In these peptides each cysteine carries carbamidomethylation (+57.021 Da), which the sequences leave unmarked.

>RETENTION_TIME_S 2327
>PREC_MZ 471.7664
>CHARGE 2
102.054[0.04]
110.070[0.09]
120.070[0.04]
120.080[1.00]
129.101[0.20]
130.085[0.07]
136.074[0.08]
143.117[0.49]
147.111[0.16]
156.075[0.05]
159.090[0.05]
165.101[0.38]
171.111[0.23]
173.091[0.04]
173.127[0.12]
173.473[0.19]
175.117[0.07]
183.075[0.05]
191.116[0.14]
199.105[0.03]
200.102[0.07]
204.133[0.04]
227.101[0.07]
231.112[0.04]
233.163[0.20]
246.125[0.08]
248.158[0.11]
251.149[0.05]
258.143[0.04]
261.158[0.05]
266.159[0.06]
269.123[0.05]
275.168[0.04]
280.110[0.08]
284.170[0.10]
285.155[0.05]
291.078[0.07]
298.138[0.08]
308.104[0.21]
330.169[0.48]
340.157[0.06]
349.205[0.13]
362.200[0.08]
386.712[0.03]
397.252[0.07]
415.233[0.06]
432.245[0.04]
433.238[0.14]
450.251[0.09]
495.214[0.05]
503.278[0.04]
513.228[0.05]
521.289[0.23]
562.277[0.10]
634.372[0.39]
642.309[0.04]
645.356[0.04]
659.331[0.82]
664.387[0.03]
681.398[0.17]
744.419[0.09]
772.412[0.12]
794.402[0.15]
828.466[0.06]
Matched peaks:
* 102.054 = immonium E
* 129.101 = y1-H2O
* 130.085 = y1-NH3
* 143.117 = a2
* 147.111 = y1
* 171.111 = b2
* 258.143 = y2-NH3
* 275.168 = y2
* 298.138 = internal PEA
* 330.169 = y6^2
* 362.200 = y3
* 386.712 = y7^2
* 433.238 = y4
* 513.228 = internal PEASQ
* 562.277 = y5
* 642.309 = y6-NH3
* 659.331 = y6
* 772.412 = y7
Putative peptide: GILPEASQK
Estimated probability: 0.99
Modified residues: none
Monoisotopic mass: 941.5182 Da
Precursor mass error: +0.1 ppm
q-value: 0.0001
Observed mass: 941.518 Da
Residues the ladder does not order: G1-I2
Likely co-fragmented peptide: FCIATTTK, 2+, precursor 471.24. Ions: y2 248.158, b2 308.104, y3 349.205, y4 450.251, y5 521.289, y6 634.372, y7 794.402

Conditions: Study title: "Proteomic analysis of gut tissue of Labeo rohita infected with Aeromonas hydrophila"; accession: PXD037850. The biological source of the sample is Labeo rohita. Sample details: material: intestine tissue; treatment: vehicle (PBS injection); time: 48 hours post infection. The protease used was trypsin. The peptide ions were fragmented by HCD; the mass spectrometer was Orbitrap Fusion.